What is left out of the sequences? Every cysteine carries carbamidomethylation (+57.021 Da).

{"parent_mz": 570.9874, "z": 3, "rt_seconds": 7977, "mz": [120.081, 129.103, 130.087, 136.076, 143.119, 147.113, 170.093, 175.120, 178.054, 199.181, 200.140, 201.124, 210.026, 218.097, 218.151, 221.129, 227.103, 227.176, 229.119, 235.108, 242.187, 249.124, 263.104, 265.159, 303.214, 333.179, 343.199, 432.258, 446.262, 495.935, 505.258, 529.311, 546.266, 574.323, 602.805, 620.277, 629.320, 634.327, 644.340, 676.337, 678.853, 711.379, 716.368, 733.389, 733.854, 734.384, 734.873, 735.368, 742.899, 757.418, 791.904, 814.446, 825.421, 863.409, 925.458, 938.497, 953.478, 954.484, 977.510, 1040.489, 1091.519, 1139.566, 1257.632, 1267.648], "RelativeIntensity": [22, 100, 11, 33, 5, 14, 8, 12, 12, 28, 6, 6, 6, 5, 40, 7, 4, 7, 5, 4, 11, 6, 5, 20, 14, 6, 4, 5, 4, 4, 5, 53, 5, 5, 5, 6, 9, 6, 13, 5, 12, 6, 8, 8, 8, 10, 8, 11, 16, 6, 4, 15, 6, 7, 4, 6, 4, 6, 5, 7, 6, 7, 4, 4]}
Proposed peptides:
#1 ILKVDGFLNHQIDAK - 0.99
Molecular formula: C78H127N21O22; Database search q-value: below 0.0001; Species: Staphylococcus aureus; Observed mass: 1709.940 Da; Order not shown by the fragments: D5-F7
Ions assigned: 120.081 is F immonium, 129.103 is y1-H2O, 130.087 is y1-NH3, 147.113 is y1, 199.181 is a2, 200.140 is y2-H2O, 201.124 is y2-NH3, 218.151 is y2, 227.176 is b2, 333.179 is y3, 343.199 is internal KVD, 446.262 is y4, 574.323 is y5, 629.320 is y11++, 678.853 is y12++, 711.379 is y6, 734.384 is y13-NH3++, 742.899 is y13++, 825.421 is y7, 938.497 is y8, 1257.632 is y11
Likely interfering peptide: KLTFENYGLDPEKR/3 at m/z 570.63, with 175.120 is y1, 242.187 is b2, 303.214 is y2, 432.258 is y3, 529.311 is y4, 644.340 is y5, 733.389 is b6, 757.418 is y6, 814.446 is y7, 953.478 is b8, 977.510 is y8

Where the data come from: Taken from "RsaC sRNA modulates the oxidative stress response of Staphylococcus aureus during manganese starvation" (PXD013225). The biological source of the sample is Staphylococcus aureus. The sample: material: cytoplasmic proteins; method: label-free nanoLC-MS/MS. The digest was prepared with trypsin.